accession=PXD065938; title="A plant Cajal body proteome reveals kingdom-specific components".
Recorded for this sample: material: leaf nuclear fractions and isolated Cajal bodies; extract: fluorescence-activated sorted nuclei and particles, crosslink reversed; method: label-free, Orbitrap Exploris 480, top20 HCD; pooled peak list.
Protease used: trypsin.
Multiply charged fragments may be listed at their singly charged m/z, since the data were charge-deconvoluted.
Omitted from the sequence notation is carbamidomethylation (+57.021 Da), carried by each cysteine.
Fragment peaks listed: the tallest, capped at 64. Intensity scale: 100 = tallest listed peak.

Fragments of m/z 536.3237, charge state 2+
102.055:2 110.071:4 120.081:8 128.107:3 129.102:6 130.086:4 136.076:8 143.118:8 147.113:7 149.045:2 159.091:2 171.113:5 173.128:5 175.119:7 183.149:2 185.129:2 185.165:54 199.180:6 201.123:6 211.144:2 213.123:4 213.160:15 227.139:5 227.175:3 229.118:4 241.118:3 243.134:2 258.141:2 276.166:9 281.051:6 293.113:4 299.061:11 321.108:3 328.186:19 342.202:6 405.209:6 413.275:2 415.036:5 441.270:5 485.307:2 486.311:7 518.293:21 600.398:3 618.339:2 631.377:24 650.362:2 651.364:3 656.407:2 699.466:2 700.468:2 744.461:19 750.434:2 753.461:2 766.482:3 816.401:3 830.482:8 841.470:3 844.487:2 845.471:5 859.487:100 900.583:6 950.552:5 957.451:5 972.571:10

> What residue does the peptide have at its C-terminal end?
That is arginine (R).

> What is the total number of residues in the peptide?
Number of residues: 9.

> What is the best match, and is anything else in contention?
VIDLLLETR
Posterior probability: 99%

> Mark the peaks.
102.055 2 immonium E
110.071 4 none
120.081 8 none
128.107 3 none
129.102 6 none
130.086 4 none
136.076 8 none
143.118 8 none
147.113 7 none
149.045 2 none
159.091 2 none
171.113 5 none
173.128 5 none
175.119 7 y1
183.149 2 none
185.129 2 none
185.165 54 a2
199.180 6 internal LL-CO
201.123 6 internal ID-CO
211.144 2 none
213.123 4 none
213.160 15 b2
227.139 5 none
227.175 3 internal LL
229.118 4 internal ID
241.118 3 none
243.134 2 internal LE
258.141 2 none
276.166 9 y2
281.051 6 none
293.113 4 none
299.061 11 none
321.108 3 none
328.186 19 b3
342.202 6 internal IDL
405.209 6 y3
413.275 2 a4
415.036 5 none
441.270 5 b4
485.307 2 none
486.311 7 none
518.293 21 y4
600.398 3 none
618.339 2 none
631.377 24 y5
650.362 2 none
651.364 3 none
656.407 2 none
699.466 2 none
700.468 2 none
744.461 19 y6
750.434 2 none
753.461 2 none
766.482 3 none
816.401 3 none
830.482 8 none
841.470 3 y7-H2O
844.487 2 none
845.471 5 none
859.487 100 y7
900.583 6 none
950.552 5 none
957.451 5 none
972.571 10 y8

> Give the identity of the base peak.
It is y7 at m/z 859.487: the last 7 residues (DLLLETR), charge 1+.

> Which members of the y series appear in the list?
y1, y2, y3, y4, y5, y6, y7 and y8.